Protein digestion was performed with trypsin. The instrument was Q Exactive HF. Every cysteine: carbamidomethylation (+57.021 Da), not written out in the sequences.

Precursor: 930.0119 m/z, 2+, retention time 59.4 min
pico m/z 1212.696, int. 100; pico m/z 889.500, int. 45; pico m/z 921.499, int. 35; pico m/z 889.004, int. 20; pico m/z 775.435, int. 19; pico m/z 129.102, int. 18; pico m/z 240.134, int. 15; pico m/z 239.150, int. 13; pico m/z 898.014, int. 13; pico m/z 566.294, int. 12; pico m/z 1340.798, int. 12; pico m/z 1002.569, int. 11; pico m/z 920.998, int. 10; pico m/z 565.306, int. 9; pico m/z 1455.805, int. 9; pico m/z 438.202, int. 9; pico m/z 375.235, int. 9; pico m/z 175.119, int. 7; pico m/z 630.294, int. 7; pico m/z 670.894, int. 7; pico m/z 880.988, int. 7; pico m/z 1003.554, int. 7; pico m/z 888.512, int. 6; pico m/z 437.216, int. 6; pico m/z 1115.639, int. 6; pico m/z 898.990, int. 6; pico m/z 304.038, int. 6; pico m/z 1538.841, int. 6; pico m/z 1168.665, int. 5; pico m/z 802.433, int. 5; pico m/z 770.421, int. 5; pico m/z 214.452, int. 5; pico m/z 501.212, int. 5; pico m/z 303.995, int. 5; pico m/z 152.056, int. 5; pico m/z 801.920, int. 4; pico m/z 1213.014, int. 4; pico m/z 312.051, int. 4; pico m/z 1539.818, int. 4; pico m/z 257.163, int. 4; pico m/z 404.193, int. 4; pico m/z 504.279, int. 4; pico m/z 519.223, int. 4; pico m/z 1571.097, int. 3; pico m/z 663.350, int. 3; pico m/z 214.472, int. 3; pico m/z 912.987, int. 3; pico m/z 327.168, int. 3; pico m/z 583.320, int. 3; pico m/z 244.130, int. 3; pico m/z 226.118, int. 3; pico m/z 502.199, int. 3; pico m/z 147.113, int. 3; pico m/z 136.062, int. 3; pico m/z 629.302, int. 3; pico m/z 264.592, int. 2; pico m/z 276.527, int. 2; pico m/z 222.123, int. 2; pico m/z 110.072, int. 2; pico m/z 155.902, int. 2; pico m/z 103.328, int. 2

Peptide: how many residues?
It contains 16 residues.

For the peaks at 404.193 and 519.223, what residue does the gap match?
For a gap of 115.030, the match is aspartate (D), with residue mass 115.027.

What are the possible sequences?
{"QKM(ox)DKPLNIGTIETVR": 0.99}

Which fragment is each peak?
| m/z | ion |
|---|---|
| 175.119 | y1 |
| 239.150 | b2-H2O |
| 240.134 | b2-NH3 |
| 244.130 | internal DK |
| 257.163 | b2 |
| 375.235 | y3 |
| 404.193 | b3 |
| 501.212 | b4-H2O |
| 502.199 | b4-NH3 |
| 504.279 | y4 |
| 519.223 | b4 |
| 583.320 | b5-CH4SO |
| 629.302 | b5-H2O |
| 630.294 | b5-NH3 |
| 670.894 | y12++ |
| 775.435 | y7 |
| 801.920 | y14++ |
| 888.512 | y8 |
| 920.998 | parent-H2O++ |
| 921.499 | parent-NH3++ |
| 1002.569 | y9 |
| 1115.639 | y10 |
| 1212.696 | y11 |
| 1340.798 | y12 |
| 1455.805 | y13 |

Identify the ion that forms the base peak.
mz=1212.696; ion=y11; description=the last 11 residues (PLNIGTIETVR), charge 1+

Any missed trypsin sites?
Cleavage did not occur after K2; the total is 1.